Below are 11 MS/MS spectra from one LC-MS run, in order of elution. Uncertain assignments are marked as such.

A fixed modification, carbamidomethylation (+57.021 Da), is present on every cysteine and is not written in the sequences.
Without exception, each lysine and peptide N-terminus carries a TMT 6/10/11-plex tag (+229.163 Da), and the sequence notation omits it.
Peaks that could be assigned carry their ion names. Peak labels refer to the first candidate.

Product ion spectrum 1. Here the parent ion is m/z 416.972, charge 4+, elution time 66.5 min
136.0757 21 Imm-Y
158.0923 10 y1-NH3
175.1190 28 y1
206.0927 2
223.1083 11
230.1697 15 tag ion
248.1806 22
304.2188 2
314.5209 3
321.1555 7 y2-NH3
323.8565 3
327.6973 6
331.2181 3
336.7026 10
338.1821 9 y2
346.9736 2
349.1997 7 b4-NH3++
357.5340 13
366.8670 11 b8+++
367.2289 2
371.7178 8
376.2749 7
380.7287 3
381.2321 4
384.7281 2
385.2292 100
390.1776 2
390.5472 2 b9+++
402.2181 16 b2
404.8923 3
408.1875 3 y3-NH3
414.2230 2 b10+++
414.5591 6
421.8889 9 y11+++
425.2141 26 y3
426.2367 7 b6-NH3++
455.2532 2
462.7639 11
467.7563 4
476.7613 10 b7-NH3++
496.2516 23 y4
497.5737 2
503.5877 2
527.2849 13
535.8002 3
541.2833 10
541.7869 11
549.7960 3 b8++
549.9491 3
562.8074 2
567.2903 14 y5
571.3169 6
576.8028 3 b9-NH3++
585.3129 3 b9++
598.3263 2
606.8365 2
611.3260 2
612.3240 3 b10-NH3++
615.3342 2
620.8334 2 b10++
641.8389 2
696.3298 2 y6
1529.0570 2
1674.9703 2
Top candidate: GDRRPGTEAASYR
Match probability: 0.99
Modifications: only the fixed ones; Formula: C66[13C]4H114N23[15N]O23; Intensity explained: 44%; Protein: Centrosomal protein of 170 kDa protein B (CEP170B, Q9Y4F5); Organism: Homo sapiens

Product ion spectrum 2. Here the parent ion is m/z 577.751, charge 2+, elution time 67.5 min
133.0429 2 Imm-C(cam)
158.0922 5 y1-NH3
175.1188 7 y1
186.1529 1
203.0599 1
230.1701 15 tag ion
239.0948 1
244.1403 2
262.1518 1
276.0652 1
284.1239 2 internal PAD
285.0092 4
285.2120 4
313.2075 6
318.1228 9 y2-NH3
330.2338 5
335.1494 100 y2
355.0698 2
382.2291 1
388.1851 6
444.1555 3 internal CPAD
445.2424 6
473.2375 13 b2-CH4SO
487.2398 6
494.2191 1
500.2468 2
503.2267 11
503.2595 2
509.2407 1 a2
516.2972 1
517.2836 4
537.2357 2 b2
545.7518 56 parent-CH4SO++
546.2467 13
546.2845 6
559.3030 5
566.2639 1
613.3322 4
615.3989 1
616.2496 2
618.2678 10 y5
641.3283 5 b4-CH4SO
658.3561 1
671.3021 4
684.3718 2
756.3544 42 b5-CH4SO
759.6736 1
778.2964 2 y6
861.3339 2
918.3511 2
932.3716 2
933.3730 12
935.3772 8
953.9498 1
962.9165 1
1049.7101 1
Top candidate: M[+15.9949]CPADCR
Match probability: 0.95
Modifications: oxidation on M1; Formula: C41[13C]4H76N13[15N]O15S3; Intensity explained: 66%; Protein: Tenascin-X (TNXB, P22105); Organism: Homo sapiens

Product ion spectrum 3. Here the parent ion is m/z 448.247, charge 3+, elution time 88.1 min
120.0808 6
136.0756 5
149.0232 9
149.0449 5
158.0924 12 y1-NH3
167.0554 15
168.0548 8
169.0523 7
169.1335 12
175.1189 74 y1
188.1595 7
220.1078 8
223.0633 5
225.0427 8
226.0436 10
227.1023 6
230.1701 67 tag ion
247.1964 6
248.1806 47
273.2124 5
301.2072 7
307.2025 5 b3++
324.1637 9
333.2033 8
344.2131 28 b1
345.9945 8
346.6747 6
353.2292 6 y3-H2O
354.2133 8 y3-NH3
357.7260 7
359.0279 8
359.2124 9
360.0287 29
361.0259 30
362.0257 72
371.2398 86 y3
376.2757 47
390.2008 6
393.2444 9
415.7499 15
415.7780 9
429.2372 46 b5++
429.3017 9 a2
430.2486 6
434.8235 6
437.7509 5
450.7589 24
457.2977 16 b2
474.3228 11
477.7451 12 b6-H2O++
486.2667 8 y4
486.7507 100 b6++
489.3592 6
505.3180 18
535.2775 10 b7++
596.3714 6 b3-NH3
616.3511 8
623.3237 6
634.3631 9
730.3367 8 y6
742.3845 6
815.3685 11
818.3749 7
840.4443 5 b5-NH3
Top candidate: NIREDDPVR
Match probability: 0.99
Modifications: only the fixed ones; Formula: C53[13C]4H96N17[15N]O19; Intensity explained: 47%; Protein: Inhibitor of Bruton tyrosine kinase (IBTK, Q9P2D0); Organism: Homo sapiens

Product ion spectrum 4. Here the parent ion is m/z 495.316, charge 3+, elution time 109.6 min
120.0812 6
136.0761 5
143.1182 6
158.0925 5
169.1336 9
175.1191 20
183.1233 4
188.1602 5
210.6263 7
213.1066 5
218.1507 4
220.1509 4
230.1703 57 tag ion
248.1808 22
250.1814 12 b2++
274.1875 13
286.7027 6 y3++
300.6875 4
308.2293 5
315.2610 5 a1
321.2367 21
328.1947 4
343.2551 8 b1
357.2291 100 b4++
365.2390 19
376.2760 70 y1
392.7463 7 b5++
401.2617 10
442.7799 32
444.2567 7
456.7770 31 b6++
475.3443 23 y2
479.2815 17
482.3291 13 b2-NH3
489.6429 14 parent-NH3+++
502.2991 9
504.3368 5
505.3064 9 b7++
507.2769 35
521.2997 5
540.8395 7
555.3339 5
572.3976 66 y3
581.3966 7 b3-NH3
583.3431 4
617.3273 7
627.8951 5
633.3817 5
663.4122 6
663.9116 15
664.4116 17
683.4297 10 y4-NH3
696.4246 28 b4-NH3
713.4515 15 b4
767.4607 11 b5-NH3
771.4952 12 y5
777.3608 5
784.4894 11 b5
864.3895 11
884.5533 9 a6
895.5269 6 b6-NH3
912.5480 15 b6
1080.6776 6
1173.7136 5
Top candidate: IRVDAQPVK
Match probability: 0.99
Modifications: only the fixed ones; Formula: C61[13C]8H120N16[15N]2O17; Intensity explained: 59%; Protein: Deoxyhypusine synthase (DHPS, P49366); Organism: Homo sapiens

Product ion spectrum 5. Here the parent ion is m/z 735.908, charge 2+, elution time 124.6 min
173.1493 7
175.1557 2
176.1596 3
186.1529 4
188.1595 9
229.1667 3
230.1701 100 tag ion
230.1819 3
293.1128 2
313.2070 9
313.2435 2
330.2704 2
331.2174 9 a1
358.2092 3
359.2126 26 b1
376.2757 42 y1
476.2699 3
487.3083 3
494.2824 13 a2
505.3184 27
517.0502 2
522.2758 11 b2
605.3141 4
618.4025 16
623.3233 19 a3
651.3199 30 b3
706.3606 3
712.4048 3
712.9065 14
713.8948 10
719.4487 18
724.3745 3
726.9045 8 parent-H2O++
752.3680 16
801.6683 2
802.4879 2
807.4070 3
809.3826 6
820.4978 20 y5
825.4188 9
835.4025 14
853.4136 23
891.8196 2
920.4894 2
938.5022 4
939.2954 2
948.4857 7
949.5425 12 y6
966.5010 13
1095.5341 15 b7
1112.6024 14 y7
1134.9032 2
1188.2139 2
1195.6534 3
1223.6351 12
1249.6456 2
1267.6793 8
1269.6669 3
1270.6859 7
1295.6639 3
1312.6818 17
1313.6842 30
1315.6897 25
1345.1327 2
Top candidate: EYEIHHGK
Match probability: 0.80

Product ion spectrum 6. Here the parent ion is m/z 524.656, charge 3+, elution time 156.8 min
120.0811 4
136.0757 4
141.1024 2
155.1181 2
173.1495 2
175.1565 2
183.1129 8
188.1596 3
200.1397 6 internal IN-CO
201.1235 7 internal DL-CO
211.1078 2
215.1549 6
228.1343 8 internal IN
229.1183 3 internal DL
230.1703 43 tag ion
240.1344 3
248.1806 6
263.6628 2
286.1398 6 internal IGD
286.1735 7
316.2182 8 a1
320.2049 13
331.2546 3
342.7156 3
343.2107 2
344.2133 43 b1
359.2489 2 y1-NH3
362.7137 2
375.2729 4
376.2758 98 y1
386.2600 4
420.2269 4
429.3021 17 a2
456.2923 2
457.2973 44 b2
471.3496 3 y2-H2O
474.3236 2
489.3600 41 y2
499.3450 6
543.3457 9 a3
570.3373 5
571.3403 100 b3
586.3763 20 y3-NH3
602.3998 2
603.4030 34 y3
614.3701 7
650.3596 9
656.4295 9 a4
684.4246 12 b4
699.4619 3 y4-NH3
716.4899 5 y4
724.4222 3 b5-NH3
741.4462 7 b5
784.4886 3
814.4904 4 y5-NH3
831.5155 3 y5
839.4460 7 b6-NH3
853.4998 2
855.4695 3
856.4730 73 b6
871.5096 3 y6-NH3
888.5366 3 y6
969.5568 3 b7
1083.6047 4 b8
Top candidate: NINIGDLNIK
Match probability: 0.99
Modifications: only the fixed ones; Formula: C64[13C]8H124N16[15N]2O20; Intensity explained: 83%

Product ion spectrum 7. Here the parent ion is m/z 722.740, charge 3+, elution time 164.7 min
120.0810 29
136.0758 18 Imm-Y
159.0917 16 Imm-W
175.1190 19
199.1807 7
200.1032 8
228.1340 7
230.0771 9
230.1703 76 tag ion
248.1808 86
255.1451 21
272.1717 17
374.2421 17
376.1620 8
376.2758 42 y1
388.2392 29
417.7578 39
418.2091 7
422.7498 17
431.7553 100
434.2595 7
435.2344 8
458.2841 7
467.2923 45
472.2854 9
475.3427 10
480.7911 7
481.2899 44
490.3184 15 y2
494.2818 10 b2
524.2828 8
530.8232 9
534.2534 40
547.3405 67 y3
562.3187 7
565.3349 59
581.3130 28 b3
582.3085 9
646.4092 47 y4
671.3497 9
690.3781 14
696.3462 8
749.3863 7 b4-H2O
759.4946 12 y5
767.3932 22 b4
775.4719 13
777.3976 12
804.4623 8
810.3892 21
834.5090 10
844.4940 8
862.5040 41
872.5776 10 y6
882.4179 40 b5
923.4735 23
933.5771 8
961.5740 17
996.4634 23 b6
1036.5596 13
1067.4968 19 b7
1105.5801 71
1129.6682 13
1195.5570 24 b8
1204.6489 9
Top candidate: TYSWDNAQVILVGNK
Match probability: 0.65
Competing matches: TYSWDNAQVLLVGNK - 0.30

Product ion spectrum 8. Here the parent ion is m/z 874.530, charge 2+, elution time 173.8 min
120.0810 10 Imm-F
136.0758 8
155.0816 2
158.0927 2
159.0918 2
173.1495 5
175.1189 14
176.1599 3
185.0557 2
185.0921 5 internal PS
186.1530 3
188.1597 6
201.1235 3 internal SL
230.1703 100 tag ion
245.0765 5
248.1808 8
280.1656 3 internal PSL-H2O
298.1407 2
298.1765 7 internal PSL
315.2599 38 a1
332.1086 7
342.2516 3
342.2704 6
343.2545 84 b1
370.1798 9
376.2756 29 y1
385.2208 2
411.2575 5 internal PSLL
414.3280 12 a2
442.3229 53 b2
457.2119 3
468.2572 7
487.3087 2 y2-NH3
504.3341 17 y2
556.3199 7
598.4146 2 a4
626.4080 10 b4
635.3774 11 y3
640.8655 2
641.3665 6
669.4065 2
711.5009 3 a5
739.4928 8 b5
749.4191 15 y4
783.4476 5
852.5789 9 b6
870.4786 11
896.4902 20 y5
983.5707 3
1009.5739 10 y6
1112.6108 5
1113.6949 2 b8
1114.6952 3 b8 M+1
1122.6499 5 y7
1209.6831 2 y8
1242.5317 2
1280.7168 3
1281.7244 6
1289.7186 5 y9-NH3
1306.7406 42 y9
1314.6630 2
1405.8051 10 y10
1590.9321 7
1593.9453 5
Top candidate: IVPSLLFNMQK
Match probability: 0.99
Modifications: only the fixed ones; Formula: C76[13C]8H140N16[15N]2O19S; Intensity explained: 76%; Protein: Protein EFR3 homolog A (EFR3A, Q14156); Organism: Homo sapiens

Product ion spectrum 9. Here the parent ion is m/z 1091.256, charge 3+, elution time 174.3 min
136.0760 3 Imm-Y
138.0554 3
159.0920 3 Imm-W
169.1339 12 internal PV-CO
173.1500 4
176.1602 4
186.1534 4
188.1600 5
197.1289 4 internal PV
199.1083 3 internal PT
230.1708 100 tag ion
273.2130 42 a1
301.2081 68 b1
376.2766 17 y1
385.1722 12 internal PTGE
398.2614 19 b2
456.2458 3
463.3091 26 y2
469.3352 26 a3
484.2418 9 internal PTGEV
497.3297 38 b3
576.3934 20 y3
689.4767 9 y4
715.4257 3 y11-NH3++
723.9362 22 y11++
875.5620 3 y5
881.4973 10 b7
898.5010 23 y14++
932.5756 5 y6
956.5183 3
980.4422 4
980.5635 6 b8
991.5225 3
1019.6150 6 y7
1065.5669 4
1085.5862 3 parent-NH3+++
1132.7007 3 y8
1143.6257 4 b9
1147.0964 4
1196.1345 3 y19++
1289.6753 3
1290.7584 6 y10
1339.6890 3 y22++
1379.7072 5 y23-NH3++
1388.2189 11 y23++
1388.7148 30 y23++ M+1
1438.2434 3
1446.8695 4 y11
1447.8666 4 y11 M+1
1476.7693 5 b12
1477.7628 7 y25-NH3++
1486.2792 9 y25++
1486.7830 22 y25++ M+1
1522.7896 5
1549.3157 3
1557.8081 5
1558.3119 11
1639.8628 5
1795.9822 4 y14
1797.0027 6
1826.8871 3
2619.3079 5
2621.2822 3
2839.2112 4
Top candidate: APVPTGEVYFADSFDRGTLSGWILSK
Match probability: 0.99
Modifications: only the fixed ones; Formula: C146[13C]8H233N33[15N]2O43; Intensity explained: 86%; Protein: Calnexin (CANX, P27824); Organism: Homo sapiens

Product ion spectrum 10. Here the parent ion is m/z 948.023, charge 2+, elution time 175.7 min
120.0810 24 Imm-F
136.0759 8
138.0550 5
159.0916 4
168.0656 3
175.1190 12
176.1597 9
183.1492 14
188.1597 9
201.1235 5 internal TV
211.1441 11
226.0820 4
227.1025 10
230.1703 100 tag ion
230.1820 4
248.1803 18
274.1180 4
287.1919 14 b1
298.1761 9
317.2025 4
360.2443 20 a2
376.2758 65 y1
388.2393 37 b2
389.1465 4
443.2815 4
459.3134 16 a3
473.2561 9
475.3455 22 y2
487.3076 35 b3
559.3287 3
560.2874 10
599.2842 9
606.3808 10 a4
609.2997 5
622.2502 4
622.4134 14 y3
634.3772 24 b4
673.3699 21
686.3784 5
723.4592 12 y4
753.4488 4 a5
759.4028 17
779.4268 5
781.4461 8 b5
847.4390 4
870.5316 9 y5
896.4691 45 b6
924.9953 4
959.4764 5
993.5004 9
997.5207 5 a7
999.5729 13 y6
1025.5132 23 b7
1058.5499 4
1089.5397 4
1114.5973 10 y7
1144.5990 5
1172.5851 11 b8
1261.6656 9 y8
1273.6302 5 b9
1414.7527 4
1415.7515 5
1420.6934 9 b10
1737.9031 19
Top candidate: GTVFFDEFTFVK
Match probability: 0.99
Modifications: only the fixed ones; Formula: C87[13C]8H137N15[15N]2O23; Intensity explained: 66%; Protein: Pantetheinase (VNN1, O95497); Organism: Homo sapiens

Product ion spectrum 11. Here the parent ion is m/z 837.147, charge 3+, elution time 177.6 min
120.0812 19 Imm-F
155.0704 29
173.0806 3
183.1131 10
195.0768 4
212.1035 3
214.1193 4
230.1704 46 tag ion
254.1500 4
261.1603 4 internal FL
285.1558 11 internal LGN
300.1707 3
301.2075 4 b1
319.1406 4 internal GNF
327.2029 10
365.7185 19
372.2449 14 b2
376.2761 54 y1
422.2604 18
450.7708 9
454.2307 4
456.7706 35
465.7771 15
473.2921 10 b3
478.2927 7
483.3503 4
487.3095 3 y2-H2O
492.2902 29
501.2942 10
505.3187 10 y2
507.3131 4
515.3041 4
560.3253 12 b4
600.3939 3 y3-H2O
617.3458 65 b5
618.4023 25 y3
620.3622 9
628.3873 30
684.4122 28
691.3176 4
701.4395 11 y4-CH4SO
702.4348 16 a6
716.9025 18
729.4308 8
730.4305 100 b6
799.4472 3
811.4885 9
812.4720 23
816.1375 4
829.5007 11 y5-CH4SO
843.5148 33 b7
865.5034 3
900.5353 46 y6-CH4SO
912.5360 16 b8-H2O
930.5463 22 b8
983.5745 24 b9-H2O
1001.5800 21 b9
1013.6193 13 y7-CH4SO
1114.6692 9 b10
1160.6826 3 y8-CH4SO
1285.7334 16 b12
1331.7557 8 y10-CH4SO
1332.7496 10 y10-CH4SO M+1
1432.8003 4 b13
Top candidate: AATSGILSALGNFLAQM[+15.9949]IEK
Match probability: 0.90
Modifications: oxidation on M17; Formula: C106[13C]8H191N25[15N]2O33S; Intensity explained: 64%; Protein: Peroxisomal membrane protein 2 (PXMP2, Q9NR77); Organism: Homo sapiens

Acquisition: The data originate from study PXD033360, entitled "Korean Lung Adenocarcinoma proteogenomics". Sample from Homo sapiens. Recorded for this sample: material: lung tissue; clinical group: never-smoker lung adenocarcinoma without EGFR or ALK alteration; extract: tryptic peptides, high-pH reversed-phase fraction, global proteome; fraction: 13. Protein cleavage by trypsin. Setup: Q Exactive, HCD.